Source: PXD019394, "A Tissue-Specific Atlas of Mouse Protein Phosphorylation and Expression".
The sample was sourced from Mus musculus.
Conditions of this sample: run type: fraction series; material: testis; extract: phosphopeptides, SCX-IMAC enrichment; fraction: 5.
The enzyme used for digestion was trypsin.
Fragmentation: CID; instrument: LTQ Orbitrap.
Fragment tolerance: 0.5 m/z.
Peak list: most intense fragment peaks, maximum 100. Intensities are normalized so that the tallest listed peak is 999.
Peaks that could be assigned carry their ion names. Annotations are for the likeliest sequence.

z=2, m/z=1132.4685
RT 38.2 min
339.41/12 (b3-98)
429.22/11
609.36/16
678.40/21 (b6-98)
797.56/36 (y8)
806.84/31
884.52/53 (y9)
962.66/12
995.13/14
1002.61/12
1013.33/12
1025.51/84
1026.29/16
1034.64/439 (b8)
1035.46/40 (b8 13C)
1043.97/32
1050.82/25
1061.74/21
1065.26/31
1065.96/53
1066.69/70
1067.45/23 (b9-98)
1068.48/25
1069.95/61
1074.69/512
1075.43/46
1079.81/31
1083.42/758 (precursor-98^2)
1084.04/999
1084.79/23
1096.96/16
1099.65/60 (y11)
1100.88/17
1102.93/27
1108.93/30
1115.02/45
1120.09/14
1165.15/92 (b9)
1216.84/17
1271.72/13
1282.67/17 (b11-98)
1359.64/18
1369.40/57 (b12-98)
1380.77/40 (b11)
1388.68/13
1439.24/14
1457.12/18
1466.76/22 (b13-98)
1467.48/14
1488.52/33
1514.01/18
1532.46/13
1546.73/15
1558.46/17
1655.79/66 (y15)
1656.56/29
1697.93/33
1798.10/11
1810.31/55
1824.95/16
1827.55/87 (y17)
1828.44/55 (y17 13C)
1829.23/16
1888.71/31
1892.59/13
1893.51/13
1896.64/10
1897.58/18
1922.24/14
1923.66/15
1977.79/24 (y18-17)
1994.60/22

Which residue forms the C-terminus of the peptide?
Residue: lysine (K).

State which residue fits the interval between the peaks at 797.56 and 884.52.
A difference of 86.96 is observed; it matches serine (S), residue mass 87.03.

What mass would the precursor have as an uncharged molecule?
With 1.00728 as the proton mass, (m/z − 1.00728) × 2 = 2262.922 Da.

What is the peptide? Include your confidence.
RLS[Phospho]GDS[Phospho]EEMSQSPTGLGQPK
Confidence: near certain, 99%

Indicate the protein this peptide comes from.
Bromodomain adjacent to zinc finger domain protein 2A (Baz2a, Q91YE5), residues 1372 to 1391.

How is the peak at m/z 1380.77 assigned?
The peak at m/z 1380.77 comes from b11, that is, the first 11 residues (RLSGDSEEMSQ), charge 1+.

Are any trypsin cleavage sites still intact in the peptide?
The count is 1, after R1.